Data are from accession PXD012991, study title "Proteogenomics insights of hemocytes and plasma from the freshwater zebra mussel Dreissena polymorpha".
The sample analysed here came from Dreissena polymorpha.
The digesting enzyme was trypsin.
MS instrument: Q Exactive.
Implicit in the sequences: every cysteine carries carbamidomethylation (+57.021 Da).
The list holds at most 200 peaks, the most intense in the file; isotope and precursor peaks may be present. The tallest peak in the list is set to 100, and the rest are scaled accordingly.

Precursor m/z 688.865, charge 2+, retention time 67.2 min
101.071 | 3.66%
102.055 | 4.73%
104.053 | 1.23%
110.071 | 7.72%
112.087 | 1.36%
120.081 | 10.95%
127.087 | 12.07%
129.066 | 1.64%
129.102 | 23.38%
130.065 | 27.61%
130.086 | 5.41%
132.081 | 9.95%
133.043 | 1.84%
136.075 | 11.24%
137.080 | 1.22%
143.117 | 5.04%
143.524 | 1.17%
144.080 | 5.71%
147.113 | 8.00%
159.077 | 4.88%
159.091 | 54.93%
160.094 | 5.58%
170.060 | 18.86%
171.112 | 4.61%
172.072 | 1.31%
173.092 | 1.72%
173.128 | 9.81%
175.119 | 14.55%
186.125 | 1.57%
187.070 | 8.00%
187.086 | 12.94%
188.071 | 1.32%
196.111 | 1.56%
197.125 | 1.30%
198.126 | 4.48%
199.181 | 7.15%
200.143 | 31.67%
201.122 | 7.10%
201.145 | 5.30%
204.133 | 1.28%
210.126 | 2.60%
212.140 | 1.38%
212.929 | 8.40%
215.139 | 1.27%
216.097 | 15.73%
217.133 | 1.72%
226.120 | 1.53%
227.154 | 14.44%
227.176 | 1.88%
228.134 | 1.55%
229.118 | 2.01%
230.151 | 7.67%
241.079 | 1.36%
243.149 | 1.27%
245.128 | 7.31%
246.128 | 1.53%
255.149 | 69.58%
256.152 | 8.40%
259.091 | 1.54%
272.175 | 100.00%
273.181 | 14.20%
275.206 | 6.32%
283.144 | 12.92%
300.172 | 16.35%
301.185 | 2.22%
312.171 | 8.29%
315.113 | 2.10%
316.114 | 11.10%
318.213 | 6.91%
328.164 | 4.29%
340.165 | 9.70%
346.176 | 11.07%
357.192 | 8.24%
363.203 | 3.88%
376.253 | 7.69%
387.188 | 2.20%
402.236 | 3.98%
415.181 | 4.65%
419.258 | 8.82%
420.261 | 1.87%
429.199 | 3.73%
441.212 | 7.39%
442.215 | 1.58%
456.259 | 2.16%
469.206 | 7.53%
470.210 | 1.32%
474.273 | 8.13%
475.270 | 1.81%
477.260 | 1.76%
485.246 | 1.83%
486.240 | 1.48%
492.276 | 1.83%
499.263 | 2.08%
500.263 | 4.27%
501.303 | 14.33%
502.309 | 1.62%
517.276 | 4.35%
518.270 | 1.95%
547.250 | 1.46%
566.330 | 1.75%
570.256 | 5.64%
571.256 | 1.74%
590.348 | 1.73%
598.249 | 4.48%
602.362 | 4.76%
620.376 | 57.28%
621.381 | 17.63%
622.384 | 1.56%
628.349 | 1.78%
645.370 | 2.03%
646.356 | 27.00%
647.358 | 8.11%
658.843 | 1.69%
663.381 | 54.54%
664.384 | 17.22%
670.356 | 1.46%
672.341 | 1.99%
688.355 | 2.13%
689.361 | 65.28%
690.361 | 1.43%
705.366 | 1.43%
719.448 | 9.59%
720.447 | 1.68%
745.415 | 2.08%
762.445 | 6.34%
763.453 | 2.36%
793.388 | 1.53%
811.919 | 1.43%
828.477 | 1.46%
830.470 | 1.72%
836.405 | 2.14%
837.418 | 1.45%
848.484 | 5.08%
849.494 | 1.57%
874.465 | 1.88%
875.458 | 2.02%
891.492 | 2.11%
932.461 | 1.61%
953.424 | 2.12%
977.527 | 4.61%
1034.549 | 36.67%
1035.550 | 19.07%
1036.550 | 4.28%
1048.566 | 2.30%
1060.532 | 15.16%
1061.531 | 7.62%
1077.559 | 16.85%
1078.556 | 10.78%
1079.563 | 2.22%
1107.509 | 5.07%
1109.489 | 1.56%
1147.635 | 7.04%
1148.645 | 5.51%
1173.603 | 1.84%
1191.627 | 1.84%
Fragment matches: 147.11 y1 +K, 318.21 y2 +K[+43.0058], 419.26 y3 +T, 566.33 y4 +F, 663.38 y5 +P, 762.45 y6 +V, 891.49 y7 +E, 1077.56 y9 +GE, 300.17 b2 +WL, 357.19 b3 +G, 486.24 b4 +E, 129.10 y1-H2O, 130.09 y1-NH3, 301.19 y2-NH3, 402.24 y3-NH3, 645.37 y5-H2O, 646.36 y5-NH3, 745.42 y6-NH3, 874.47 y7-NH3, 1060.53 y9-NH3, 1173.60 y10-NH3, 793.39 b7-H2O, 272.18 a2, 316.11 internal GEE, 328.16 internal PFT-H2O, 346.18 internal PFT, 415.18 internal GEEV, 429.20 internal LGEE, 517.28 internal PFTK[+43.0058], 102.06 Imm-E, 120.08 Imm-F, 159.09 Imm-W, 160.09 Imm-W iso1, 273.18 a2 iso1, 420.26 y3 iso1, 647.36 y5-NH3 iso1, 664.38 y5 iso1, 763.45 y6 iso1, 1061.53 y9-NH3 iso1, 1078.56 y9 iso1, 1079.56 y9 iso2
Suggested sequence: WLGEEVPFTK[+43.0058]K - high
Modified residues: carbamylation on K10
Calculated monoisotopic mass: 1375.7136 Da
Share of listed intensity explained: 39%
Bonds covered: 9 of 10
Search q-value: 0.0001
Observed mass: 1375.715 Da